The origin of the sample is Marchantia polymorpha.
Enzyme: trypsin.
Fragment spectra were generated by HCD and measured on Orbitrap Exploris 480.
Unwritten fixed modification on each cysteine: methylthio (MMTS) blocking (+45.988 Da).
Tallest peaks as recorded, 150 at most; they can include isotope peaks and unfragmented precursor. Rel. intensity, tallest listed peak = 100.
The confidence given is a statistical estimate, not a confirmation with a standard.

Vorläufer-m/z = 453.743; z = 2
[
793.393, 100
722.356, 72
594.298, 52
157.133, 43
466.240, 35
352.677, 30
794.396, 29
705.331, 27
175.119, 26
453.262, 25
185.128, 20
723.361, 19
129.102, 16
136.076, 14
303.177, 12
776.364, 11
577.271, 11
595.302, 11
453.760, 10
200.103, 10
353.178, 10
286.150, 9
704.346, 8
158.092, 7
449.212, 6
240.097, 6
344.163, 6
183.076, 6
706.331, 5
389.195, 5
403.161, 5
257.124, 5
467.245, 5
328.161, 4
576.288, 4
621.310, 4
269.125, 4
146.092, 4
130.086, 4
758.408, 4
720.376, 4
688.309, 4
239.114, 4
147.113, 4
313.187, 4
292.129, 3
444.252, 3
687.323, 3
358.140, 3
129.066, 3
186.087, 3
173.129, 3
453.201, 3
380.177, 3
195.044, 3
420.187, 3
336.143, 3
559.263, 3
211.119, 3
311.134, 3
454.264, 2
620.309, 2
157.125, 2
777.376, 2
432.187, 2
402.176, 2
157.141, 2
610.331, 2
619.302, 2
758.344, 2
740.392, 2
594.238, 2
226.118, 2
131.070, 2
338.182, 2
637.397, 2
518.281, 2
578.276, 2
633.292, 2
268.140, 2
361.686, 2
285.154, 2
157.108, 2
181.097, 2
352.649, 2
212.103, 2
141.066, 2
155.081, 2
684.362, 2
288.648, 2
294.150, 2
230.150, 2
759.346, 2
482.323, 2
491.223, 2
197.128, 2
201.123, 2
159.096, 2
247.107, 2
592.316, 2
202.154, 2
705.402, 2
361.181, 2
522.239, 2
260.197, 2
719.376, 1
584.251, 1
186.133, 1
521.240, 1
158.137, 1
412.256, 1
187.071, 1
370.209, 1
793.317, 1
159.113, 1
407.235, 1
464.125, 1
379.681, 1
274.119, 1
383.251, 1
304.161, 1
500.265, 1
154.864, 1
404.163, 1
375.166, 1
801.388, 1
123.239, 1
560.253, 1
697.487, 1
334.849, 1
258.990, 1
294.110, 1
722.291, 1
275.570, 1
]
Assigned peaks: 136.076 [immonium Y], 157.108 [y(1)-H2O], 157.133 [a(2)], 158.092 [y(1)-NH3], 158.137 [a(2) M+1], 159.096 [y(1)-NH3 M+1], 175.119 [y(1)], 185.128 [b(2)], 186.133 [b(2) M+1], 200.103 [AQ internal], 257.124 [QQ internal], 286.150 [y(2)-NH3], 292.129 [QY internal], 303.177 [y(2)], 313.187 [b(3)], 328.161 [AQQ internal], 361.686 [y(5)^2+], 420.187 [QQY internal], 449.212 [y(3)-NH3], 466.240 [y(3)], 467.245 [y(3) M+1], 491.223 [AQQY internal], 576.288 [y(4)-H2O], 577.271 [y(4)-NH3], 578.276 [y(4)-NH3 M+1], 594.298 [y(4)], 595.302 [y(4) M+1], 705.331 [y(5)-NH3], 706.331 [y(5)-NH3 M+1], 722.356 [y(5)], 723.361 [y(5) M+1], 776.364 [y(6)-NH3], 793.393 [y(6)], 794.396 [y(6) M+1]
Leading candidate: IAQQYQR, firm
Mods: none; Molecular formula: C39H63N13O12; Explained intensity: 64%; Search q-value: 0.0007; Measured neutral mass: 905.471 Da; Residues whose order the peaks leave open: none